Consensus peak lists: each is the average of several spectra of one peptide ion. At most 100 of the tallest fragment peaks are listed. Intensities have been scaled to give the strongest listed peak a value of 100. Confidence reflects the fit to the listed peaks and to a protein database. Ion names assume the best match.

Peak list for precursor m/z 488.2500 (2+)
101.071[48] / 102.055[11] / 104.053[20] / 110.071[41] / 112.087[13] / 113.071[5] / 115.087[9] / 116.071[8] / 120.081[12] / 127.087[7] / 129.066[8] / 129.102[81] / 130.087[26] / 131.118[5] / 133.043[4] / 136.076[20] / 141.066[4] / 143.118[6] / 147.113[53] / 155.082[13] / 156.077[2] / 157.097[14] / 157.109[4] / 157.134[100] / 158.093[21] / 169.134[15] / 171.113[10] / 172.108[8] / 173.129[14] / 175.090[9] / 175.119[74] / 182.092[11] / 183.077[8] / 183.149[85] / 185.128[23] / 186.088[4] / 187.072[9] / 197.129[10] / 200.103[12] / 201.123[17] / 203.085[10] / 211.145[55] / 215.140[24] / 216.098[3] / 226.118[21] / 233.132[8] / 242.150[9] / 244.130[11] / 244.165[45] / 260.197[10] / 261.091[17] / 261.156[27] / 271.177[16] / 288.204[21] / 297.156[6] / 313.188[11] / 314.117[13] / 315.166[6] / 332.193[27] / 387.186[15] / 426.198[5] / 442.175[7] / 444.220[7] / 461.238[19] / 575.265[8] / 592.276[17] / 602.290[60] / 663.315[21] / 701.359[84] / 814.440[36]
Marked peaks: y1 (147.113); y2 (261.156); y3 (332.193); y4 (461.238); y5 (592.276); y6 (663.315); b2 (185.128); b3 (313.188); y1-H2O (129.102); y1-NH3 (130.087); y2-NH3 (244.130); y3-NH3 (315.166); y7-H2O++ (387.186); a2 (157.134); Q immonium (101.071); E immonium (102.055); M immonium (104.053)
Top hit: ALQAMEANK
ID confidence: 99%
Theoretical neutral mass: 974.4855 Da
Share of listed intensity explained: 35%
Protein match: Beta-barrel assembly-enhancing protease (bepA, P66948)
Species: Escherichia coli
Stretches of unproven order: A1-L2

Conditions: Source species: Escherichia coli. Fragmented using HCD.